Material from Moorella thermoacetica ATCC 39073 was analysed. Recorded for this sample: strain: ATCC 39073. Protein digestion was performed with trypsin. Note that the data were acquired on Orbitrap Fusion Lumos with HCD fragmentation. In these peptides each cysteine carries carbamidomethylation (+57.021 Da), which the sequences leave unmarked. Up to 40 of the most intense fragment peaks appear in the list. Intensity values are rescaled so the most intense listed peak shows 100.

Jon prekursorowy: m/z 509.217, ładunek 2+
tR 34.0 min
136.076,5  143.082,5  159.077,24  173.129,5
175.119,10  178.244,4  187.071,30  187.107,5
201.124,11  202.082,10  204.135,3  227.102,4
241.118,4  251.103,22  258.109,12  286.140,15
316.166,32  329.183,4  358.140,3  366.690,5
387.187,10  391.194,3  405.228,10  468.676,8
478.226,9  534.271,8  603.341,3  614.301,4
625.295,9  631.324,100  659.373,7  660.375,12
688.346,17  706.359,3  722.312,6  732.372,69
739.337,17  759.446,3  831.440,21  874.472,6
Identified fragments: imm(Y) (136.076), y1 (175.119), a2 (251.103), y3 (391.194), y4 (478.226), y5 (625.295), y6-NH3 (722.312), y6 (739.337)
Candidate: DYNFSSER
Probability correct: 99%
Modifications: none | Elemental formula: C43H60N12O17 | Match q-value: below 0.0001 | Neutral mass: 1016.419 Da | Stretches of unproven order: D1-Y2, S6-E7
Probably co-isolated: DAVTPEMVR/2 at m/z 509.26, with b2 (187.071), b3 (286.140), b4 (387.187), y3 (405.228), y4 (534.271), y5 (631.324), y6 (732.372), y7 (831.440)